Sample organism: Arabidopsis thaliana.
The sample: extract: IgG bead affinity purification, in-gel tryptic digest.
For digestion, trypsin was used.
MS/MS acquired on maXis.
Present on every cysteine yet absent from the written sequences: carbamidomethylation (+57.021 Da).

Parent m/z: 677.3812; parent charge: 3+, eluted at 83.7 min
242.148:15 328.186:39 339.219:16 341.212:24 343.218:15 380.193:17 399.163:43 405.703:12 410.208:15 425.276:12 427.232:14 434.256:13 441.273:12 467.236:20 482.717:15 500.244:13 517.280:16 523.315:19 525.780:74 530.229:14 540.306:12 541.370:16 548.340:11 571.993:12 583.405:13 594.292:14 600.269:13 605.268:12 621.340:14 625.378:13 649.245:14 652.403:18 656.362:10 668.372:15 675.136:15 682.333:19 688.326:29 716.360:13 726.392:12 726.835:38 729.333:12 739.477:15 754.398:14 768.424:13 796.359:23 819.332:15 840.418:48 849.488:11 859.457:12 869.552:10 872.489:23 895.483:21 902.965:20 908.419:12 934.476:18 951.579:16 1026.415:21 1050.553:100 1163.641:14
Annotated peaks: 242.148 -> GAL internal | 328.186 -> b3 | 399.163 -> y3 | 441.273 -> b4 | 525.780 -> y9++ | 652.403 -> PLLSQL internal | 754.398 -> b8 | 840.418 -> y7 | 849.488 -> b9-H2O | 1050.553 -> y9 | 1163.641 -> y10
Top candidate: DLVLGQGALIPLLSQLNEH 90%
Modified residues: none | Molecular formula: C91H152N24O28 | Calculated mass: 2029.1208 Da | Error: +0.5 ppm | Share of listed intensity explained: 34% | Cleavages seen: 7 of 18 | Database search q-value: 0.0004 | Neutral mass: 2029.122 Da | Residues the ladder does not order: D1-V3, G5-A8, P11-L12, L13-L16, N17-H19